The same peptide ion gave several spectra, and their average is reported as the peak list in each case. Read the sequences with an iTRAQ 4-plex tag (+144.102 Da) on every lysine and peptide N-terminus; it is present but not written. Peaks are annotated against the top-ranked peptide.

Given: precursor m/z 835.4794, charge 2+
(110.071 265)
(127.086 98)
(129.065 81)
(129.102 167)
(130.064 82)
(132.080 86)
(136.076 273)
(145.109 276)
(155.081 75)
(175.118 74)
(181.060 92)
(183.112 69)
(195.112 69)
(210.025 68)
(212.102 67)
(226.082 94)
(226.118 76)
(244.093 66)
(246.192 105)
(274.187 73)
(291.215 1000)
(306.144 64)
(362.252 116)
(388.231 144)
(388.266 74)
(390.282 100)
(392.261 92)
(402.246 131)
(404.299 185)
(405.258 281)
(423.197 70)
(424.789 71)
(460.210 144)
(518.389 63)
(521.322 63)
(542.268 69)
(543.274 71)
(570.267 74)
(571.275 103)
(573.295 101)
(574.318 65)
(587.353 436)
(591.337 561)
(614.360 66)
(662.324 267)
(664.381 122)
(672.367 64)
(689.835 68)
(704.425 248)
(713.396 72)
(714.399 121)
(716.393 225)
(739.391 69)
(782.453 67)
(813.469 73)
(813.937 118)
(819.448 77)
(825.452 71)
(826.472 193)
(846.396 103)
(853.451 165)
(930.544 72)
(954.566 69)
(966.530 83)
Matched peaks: 291.215 y1 +K; 405.258 y2 +N; 591.337 y3 +W; 704.425 y4 +I; 954.566 y6 +HL; 587.353 b4; 716.393 b5 +E; 853.451 b6 +H; 966.530 b7 +L; 274.187 y1-NH3; 388.231 y2-NH3; 574.318 y3-NH3; 825.452 a6; 826.472 p-H2O 2+; 110.071 imm. H; 145.109 tag ion
First choice: LTLDEHLIWNK (0.99)
Modified residues: only the fixed ones
Chemical formula: C72[13C]6H124N18[15N]2O20
Share of listed intensity explained: 48%

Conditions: Species of origin: Plasmodium falciparum. The experiment used HCD for fragmentation.